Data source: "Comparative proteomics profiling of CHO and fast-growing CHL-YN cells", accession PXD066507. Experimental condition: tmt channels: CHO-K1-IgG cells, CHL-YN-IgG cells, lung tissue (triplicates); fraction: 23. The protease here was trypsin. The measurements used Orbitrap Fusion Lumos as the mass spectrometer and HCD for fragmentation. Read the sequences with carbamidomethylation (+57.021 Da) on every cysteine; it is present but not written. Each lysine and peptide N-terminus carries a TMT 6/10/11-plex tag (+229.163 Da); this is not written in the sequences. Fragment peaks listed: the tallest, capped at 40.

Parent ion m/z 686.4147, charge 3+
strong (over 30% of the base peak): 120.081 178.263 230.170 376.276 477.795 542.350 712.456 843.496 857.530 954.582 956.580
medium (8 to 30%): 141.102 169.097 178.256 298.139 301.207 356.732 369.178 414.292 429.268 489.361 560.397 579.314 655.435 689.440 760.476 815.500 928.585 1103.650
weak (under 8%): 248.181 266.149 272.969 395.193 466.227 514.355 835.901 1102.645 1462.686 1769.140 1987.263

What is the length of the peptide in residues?
The peptide is 15 residues long.

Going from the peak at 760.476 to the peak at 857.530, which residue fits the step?
The distance between the peaks is 97.054, which fits the residue mass of proline (P), 97.053.

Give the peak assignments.
b6 (843.50), b5 (712.46), y7^2 (477.80), b7 (956.58), y7 (954.58), b3 (542.35), y6 (857.53), immonium F (120.08), y1 (376.28), tag ion (230.17), y5 (760.48), y3 (560.40), y2 (489.36), y4 (689.44), a6 (815.50), b4 (655.44), y6^2 (429.27), b8 (1103.65), internal PA (169.10), b2 (414.29), b1 (301.21), a7 (928.59), internal PA-CO (141.10), internal PAE (298.14), internal PAEA (369.18), internal PPAEAL (579.31), internal PPAE (395.19), internal PPAEA (466.23), internal PPA (266.15), a3 (514.36)

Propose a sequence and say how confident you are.
ALQLGMLFPPAEALK
Conf.: 0.99